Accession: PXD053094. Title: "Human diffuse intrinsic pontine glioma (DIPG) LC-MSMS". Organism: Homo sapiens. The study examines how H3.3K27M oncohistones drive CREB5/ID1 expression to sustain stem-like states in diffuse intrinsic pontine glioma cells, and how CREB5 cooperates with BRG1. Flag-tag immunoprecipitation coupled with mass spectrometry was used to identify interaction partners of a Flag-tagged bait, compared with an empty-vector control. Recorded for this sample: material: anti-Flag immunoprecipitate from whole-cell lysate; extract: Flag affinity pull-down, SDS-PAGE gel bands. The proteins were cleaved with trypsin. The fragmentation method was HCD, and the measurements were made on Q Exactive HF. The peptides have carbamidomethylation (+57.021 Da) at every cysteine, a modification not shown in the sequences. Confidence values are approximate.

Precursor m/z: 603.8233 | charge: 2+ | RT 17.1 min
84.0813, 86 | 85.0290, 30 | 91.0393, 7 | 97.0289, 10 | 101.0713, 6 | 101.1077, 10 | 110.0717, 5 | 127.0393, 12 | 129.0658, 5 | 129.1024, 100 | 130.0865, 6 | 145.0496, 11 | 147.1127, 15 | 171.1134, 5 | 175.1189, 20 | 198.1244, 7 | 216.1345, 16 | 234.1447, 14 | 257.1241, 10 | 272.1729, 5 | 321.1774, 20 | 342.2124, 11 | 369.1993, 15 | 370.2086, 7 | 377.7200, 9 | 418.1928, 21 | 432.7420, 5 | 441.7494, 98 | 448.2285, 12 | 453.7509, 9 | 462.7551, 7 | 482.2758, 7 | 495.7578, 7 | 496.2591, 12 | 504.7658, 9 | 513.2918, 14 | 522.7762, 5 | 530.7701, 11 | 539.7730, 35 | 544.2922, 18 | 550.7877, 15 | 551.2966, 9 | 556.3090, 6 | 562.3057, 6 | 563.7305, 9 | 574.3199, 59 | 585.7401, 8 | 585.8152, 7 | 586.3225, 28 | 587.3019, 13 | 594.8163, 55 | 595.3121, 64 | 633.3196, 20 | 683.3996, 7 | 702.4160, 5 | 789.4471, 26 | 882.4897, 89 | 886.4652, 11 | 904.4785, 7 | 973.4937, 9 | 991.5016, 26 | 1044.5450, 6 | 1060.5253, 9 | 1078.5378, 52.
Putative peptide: KSSDSKPGVSSK (99%)
Formula: C49H87N15O20
Calculated mass: 1205.6252 Da
Precursor mass error: +5.7 ppm
Explained intensity: 56%
Protein match: FMR1-interacting protein NUFIP2 (NUFIP2, Q7Z417)
Position in protein: 302-313
Precursor neutral mass: 1205.632 Da
Stretches of unproven order: P7-V9
Fragment annotation: y(1) = 147.1127, y(2) = 234.1447, y(3) = 321.1774, y(6) = 574.3199, y(7) = 702.4160, y(8) = 789.4471, y(9) = 904.4785, y(10) = 991.5016, y(10)^2 = 496.2591, y(11) = 1078.5378, y(11)^2 = 539.7730, b(2) = 216.1345, b(4) = 418.1928, b(6) = 633.3196, b(9) = 886.4652, b(10) = 973.4937, b(11) = 1060.5253, b(11)^2 = 530.7701, y(1)-18 = 129.1024, y(1)-17 = 130.0865, y(6)-18 = 556.3090, b(2)-18 = 198.1244, a(1) = 101.1077, p-18^2 = 594.8163, p-17^2 = 595.3121, internal SKPG = 370.2086, immonium K-17 = 84.0813